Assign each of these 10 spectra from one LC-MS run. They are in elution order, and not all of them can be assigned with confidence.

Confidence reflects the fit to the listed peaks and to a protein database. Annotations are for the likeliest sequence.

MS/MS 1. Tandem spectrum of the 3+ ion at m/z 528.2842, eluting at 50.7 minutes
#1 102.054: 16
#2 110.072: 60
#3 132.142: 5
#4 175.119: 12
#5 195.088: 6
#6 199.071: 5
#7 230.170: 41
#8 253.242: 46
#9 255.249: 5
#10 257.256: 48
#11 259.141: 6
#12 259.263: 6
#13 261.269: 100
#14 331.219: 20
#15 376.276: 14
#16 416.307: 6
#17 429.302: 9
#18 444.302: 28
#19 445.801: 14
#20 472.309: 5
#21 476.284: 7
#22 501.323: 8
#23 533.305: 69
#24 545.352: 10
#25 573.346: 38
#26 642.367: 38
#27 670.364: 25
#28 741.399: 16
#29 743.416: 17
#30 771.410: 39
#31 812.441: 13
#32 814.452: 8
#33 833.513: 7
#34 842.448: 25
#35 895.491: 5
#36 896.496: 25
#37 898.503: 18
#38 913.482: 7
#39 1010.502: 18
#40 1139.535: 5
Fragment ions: 102.05: immonium E; 110.07: immonium H; 175.12: y1; 195.09: int(HG); 199.07: int(ES[Dehydrated]); 230.17: tag ion; 259.14: y2-NH3; 331.22: b1; 416.31: a2; 444.30: b2; 476.28: y4; 533.31: y5; 545.35: a3; 573.35: b3; 642.37: b4; 670.36: y6; 741.40: y7; 743.42: a5; 771.41: b5; 812.44: y8; 814.45: a6; 842.45: b6; 913.48: b7; 1010.50: y10
Sequences that fit: {"[TMT6plex]-TIES[Dehydrated]EAAHGTVTR": "85%"}

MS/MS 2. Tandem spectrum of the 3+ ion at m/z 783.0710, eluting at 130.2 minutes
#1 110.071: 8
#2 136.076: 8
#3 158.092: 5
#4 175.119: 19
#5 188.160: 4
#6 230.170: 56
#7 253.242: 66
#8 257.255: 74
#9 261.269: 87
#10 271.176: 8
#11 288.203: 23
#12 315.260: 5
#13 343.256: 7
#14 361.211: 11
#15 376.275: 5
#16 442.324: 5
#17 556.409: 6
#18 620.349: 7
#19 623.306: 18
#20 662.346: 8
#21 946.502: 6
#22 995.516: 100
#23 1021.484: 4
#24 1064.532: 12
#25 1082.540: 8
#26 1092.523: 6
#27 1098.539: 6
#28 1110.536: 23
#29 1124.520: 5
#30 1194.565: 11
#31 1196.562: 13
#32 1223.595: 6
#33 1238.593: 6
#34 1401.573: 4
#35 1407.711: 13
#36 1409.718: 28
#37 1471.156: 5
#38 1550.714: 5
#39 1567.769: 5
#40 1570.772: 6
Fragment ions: 136.08: immonium Y; 158.09: y1-NH3; 175.12: y1; 230.17: tag ion; 271.18: y2-NH3; 288.20: y2; 361.21: b1; 623.31: b3; 662.35: y6; 995.52: y9; 1092.52: y10-H2O; 1110.54: y10; 1238.59: y11; 1409.72: b8
Sequences that fit: {"[TMT6plex]-MFDK[TMT6plex]EQN[Deamidated]GYISSAELR": "99%"}

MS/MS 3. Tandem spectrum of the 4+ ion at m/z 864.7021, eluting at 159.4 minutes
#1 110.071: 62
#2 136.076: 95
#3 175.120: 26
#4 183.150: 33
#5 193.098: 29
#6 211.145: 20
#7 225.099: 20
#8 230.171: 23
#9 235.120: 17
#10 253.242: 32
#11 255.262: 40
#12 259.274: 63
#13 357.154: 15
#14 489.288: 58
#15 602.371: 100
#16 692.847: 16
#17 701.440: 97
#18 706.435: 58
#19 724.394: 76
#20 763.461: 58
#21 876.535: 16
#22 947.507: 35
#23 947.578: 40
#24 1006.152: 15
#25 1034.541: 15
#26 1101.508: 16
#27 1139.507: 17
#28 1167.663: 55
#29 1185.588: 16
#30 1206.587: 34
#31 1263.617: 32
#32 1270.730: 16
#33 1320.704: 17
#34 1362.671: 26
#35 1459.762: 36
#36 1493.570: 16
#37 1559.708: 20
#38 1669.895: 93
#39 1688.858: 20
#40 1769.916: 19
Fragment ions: 110.07: immonium H; 136.08: immonium Y; 175.12: y1; 183.15: int(PI-CO); 211.15: int(PI); 225.10: int(SH); 230.17: tag ion; 489.29: b3; 602.37: b4; 701.44: b5; 763.46: y6; 876.54: y7; 947.51: b7; 947.58: y8; 1034.54: b8; 1167.66: y10; 1206.59: b10; 1263.62: b11; 1362.67: b12; 1459.76: y12; 1669.90: y14
Sequences that fit: {"[TMT6plex]-TTGIVMDSGDGVSHTVPIYEGYALPH[Carbamidomethyl]AILR": "65%"}

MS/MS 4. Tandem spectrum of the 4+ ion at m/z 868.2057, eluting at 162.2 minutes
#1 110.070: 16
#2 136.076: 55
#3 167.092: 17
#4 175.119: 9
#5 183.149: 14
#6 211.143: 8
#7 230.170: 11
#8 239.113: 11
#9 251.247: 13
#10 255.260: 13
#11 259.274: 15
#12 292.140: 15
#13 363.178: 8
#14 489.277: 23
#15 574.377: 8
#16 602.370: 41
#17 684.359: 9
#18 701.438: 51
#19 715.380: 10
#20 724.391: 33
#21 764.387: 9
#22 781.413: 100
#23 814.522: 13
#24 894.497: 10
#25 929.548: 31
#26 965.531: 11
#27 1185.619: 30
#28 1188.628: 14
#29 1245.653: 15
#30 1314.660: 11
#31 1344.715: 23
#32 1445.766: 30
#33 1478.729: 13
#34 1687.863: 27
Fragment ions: 110.07: immonium H; 136.08: immonium Y; 175.12: y1; 183.15: int(PI-CO); 211.14: int(PI); 230.17: tag ion; 239.11: int(TH); 292.14: int(PH[Carbamidomethyl]); 363.18: int(PH[Carbamidomethyl]A); 574.38: a4; 602.37: b4; 684.36: y5; 701.44: b5; 764.39: y6-NH3; 781.41: y6; 814.52: b6; 894.50: y7; 929.55: b7; 965.53: y8; 1185.62: y10; 1188.63: b10; 1245.65: b11; 1314.66: y11; 1344.72: b12; 1445.77: b13; 1687.86: y14
Sequences that fit: {"[TMT6plex]-TTGIVLDSGDGVTHTVPIYEGYALPH[Carbamidomethyl]AIMR": "60%", "[TMT6plex]-TTGIVLDSGDGVTHTVPIYEGYALPHAIM[Carbamidomethyl]R": "15%"}
The site of the modification is ambiguous.

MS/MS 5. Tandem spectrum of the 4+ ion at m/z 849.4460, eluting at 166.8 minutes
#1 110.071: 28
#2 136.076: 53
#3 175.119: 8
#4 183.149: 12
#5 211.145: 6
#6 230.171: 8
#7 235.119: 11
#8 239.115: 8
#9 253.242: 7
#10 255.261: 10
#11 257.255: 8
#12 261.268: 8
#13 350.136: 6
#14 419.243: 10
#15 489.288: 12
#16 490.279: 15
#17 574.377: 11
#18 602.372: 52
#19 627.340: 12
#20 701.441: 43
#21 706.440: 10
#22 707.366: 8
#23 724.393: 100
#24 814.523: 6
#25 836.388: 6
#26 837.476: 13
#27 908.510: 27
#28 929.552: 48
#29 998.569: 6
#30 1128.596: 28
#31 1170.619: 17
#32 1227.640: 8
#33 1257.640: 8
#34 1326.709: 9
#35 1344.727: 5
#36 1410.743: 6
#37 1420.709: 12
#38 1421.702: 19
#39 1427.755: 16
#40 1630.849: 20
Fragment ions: 110.07: immonium H; 136.08: immonium Y; 175.12: y1; 183.15: int(PI-CO); 211.15: int(PI); 230.17: tag ion; 235.12: int(PH); 239.12: int(TH); 350.14: int(YEG); 419.24: y3; 489.29: b3; 490.28: y4; 574.38: a4; 602.37: b4; 627.34: y5; 701.44: b5; 707.37: y6-NH3; 724.39: y6; 814.52: b6; 837.48: y7; 908.51: y8; 929.55: b7; 998.57: b8; 1128.60: y10; 1170.62: b10; 1227.64: b11; 1257.64: y11; 1326.71: b12; 1420.71: y12; 1421.70: y12 iso1; 1427.76: b13; 1630.85: y14
Sequences that fit: {"[TMT6plex]-TTGIVLDS[Dehydrated]GDGVTHTVPIYEGYALPHAIMR": "75%", "[TMT6plex]-TTGIVLDSGD[Dehydrated]GVTHTVPIYEGYALPHAIMR": "10%"}
The site of the modification is ambiguous.

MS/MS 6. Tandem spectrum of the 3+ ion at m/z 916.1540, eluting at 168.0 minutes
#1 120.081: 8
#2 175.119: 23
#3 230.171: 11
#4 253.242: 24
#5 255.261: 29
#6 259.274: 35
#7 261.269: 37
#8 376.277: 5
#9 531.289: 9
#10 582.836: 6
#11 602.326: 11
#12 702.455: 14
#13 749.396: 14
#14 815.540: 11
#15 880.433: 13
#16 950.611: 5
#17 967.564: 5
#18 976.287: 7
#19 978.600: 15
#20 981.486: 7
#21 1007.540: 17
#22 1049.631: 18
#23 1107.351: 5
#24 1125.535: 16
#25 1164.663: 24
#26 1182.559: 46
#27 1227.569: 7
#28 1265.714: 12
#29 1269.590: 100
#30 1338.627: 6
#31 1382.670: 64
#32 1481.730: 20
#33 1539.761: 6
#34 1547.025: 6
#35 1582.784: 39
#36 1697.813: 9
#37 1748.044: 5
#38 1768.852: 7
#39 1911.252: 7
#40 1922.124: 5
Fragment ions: 120.08: immonium F; 175.12: y1; 230.17: tag ion; 531.29: y5; 582.84: b6^2; 602.33: y6; 702.46: b2; 749.40: y7; 815.54: b3; 880.43: y8; 950.61: a4; 978.60: b4; 981.49: y9; 1049.63: b5; 1125.54: y11; 1164.66: b6; 1182.56: y12; 1265.71: b7; 1269.59: y13; 1382.67: y14; 1481.73: y15; 1582.78: y16; 1697.81: y17; 1768.85: y18
Sequences that fit: {"[TMT6plex]-K[TMT6plex]DLYAN[Deamidated]TVLSGGSTMFAGIADR": "99%"}

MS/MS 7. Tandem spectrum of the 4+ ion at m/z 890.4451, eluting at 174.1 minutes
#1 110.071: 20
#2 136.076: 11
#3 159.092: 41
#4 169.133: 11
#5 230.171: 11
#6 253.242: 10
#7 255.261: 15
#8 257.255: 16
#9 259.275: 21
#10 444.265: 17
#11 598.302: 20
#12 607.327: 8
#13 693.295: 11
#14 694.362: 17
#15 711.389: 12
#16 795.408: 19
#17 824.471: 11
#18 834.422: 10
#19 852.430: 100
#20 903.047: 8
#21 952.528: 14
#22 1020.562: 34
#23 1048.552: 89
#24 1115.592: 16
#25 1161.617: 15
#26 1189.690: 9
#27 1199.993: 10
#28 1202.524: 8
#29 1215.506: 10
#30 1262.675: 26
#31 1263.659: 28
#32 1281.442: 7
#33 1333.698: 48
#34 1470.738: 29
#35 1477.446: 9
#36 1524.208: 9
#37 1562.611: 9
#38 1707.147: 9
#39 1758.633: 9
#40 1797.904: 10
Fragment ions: 110.07: immonium H; 136.08: immonium Y; 159.09: immonium W; 230.17: tag ion; 444.27: b2; 598.30: y5; 607.33: b3; 694.36: b4; 711.39: y6; 795.41: b5; 824.47: y7; 834.42: b6-H2O; 852.43: b6; 952.53: y8; 1048.55: b8; 1115.59: y9; 1161.62: b9; 1262.68: y10; 1333.70: y11; 1470.74: y12
Sequences that fit: {"[TMT6plex]-VDYSTGPVIWGEPGTN[Deamidated]GQHAFYQLIHQGTR": "80%", "[TMT6plex]-VDYSTGPVIWGEPGTNGQ[Deamidated]HAFYQLIHQGTR": "5%"}

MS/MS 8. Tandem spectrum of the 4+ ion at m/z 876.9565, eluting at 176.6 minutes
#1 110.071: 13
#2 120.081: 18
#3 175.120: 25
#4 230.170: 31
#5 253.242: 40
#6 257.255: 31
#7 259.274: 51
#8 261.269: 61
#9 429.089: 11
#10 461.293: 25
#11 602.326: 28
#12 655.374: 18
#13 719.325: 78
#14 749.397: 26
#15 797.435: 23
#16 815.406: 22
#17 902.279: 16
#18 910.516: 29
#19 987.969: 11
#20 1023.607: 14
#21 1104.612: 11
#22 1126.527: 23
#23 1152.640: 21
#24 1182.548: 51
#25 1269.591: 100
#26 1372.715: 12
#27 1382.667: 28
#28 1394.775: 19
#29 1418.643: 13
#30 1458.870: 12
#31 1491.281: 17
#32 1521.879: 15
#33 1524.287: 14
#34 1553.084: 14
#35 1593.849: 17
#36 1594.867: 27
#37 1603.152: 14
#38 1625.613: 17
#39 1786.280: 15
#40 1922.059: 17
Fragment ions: 120.08: immonium F; 175.12: y1; 230.17: tag ion; 602.33: y6; 719.33: b4; 749.40: y7; 1152.64: b16-H2O^2; 1182.55: y12; 1269.59: y13; 1382.67: y14; 1491.28: y26-H2O^2
Sequences that fit: {"[TMT6plex]-C[Carbamidomethyl]DVDIRK[TMT6plex]DLYANTVLSGGSTMFAGIADR isolated at M+1": "90%"}

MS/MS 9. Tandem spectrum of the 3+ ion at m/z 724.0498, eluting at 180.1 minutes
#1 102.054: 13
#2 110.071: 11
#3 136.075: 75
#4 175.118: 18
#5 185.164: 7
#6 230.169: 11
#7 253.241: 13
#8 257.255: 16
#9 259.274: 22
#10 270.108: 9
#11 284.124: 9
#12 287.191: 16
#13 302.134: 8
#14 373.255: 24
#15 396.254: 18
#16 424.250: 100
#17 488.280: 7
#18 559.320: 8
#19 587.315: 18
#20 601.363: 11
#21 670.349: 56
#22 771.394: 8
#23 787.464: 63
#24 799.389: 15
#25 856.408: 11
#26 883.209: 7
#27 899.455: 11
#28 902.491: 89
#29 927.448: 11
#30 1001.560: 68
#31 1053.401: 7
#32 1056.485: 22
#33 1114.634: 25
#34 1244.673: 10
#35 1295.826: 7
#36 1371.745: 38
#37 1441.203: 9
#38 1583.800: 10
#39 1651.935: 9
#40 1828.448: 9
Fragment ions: 102.05: immonium E; 110.07: immonium H; 136.08: immonium Y; 175.12: y1; 230.17: tag ion; 270.11: int(T[Dehydrated]EG); 284.12: int(VDS-H2O); 287.19: b1; 302.13: int(VDS); 373.26: y3; 396.25: a2; 424.25: b2; 488.28: y4; 559.32: a3; 587.32: b3; 601.36: y5; 670.35: b4; 771.39: a5; 787.46: y7; 799.39: b5; 856.41: b6; 899.46: a7; 902.49: y8; 927.45: b7; 1001.56: y9; 1056.49: b8; 1114.63: y10; 1371.75: y13
Sequences that fit: {"[TMT6plex]-GHYT[Dehydrated]EGAELVDSVLDVVR": "75%", "[TMT6plex]-GHYTE[Dehydrated]GAELVDSVLDVVR": "15%"}
The site of the modification is ambiguous.

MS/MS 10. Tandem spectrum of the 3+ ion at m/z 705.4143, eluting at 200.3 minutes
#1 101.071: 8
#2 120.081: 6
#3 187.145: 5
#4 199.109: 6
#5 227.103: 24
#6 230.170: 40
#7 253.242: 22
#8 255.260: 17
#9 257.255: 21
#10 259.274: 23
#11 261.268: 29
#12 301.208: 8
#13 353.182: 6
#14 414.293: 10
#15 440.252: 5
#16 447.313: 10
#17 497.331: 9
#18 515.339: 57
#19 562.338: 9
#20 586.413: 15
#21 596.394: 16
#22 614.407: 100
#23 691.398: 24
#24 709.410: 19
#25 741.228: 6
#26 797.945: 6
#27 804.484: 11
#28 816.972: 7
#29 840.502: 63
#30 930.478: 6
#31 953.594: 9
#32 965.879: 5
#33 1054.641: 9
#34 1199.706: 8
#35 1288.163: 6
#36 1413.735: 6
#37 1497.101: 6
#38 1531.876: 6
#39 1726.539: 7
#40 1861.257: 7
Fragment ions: nothing assigned
Sequences that fit: none found

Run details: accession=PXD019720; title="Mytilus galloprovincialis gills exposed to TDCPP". This one is from Mytilus galloprovincialis. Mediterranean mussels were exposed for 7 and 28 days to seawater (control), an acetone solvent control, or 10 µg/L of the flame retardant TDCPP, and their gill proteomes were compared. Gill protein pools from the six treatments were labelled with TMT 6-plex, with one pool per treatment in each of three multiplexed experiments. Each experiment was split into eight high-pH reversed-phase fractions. Sample conditions: run type: fraction series; material: gills; mixed conditions: control, solvent control (acetone) and TDCPP 10 µg/L at 7 and 28 days; extract: high pH reversed-phase peptide fraction; fraction: fraction 6. Protein cleavage by trypsin. Run on LTQ Orbitrap Elite.